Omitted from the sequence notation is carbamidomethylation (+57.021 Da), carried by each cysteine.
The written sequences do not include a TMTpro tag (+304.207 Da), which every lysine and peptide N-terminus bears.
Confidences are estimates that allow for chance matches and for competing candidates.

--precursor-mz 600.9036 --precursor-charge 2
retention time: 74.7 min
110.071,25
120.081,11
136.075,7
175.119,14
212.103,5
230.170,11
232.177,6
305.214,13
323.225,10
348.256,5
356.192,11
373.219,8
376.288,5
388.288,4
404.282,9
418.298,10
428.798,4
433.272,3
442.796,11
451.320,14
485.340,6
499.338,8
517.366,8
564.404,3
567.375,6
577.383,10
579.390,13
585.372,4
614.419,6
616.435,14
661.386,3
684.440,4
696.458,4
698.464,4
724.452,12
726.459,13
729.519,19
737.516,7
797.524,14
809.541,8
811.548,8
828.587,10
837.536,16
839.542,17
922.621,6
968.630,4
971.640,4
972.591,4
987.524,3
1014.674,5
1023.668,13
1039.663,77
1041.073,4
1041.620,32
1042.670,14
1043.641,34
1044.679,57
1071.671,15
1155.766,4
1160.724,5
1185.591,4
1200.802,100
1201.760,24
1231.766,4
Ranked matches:
#1 VLVLVPTR | 90%
Formula: C50[13C]7H102N12[15N]2O13; Monoisotopic mass: 1199.7926 Da; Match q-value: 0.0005; Source protein: Probable ATP-dependent RNA helicase DDX27 (Ddx27, B1H269); Protein's organism: Rattus norvegicus; Observed mass: 1199.793 Da
Identified fragments:
- 175.119: y(1)
- 305.214: whole tag
- 356.192: y(3)-NH3
- 373.219: y(3)
- 376.288: a(1)
- 404.282: b(1)
- 517.366: b(2)
- 585.372: y(5)
- 616.435: b(3)
- 684.440: y(6)
- 729.519: b(4)
- 797.524: y(7)
- 828.587: b(5)
- 1200.802: prec

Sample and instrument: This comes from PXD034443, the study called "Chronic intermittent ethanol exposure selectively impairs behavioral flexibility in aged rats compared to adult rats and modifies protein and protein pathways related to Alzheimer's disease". Species of origin: Rattus norvegicus. Experimental condition: material: hippocampus; time: aged (70 weeks old at start); tmt mix: ethanol gavage and water gavage rats; fraction: 23. Protein cleavage by trypsin. Data acquired on Q Exactive HF.